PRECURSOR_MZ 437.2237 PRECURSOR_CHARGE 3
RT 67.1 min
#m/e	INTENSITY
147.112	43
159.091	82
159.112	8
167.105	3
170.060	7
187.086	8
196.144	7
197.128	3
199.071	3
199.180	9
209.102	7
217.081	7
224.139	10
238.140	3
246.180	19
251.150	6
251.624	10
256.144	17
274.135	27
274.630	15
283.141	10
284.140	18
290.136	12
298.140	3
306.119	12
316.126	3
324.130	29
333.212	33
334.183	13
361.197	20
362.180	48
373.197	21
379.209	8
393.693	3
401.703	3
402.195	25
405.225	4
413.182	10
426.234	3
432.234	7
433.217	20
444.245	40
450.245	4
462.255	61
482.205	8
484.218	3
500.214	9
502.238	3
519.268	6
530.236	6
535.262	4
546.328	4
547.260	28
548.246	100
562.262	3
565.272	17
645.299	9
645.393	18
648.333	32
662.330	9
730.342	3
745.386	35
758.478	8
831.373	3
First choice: QLHADPWESVK
Assignment confidence: 0.99
PTMs: none; Elemental formula: C59H88N16O18; Matched intensity: 78%; Bonds covered: 8 of 10; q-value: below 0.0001; Organism: Bdellovibrio bacteriovorus; Measured neutral mass: 1308.649 Da; Order not shown by the fragments: Q1-H3
Interpreted peaks:
y1+ 147.112
W immonium 159.091
int(ES-H2O) 199.071
int(HA) 209.102
int(ES) 217.081
b2-H2O+ 224.139
y2+ 246.180
int(LH) 251.150
int(PW-CO) 256.144
b5-H2O++ 274.135
b5++ 283.141
int(PW) 284.140
int(WE) 316.126
int(HAD) 324.130
y3+ 333.212
b3-H2O+ 361.197
b3-NH3+ 362.180
y6++ 373.197
b3+ 379.209
int(PWE) 413.182
b4-H2O+ 432.234
b4-NH3+ 433.217
y4-H2O+ 444.245
b4+ 450.245
y4+ 462.255
int(PWES) 500.214
b5-H2O+ 547.260
b5-NH3+ 548.246
b5+ 565.272
b6-NH3+ 645.299
y5+ 648.333
b6+ 662.330
y6+ 745.386
b7-NH3+ 831.373

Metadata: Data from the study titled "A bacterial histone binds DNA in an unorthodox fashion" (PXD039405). Recorded for this sample: organism: Bdellovibrio bacteriovorus; material: cells; extract: whole cell extract; method: Q Exactive, HCD, 120 min gradient. Proteolytic enzyme: trypsin. How were the ions fragmented? By HCD.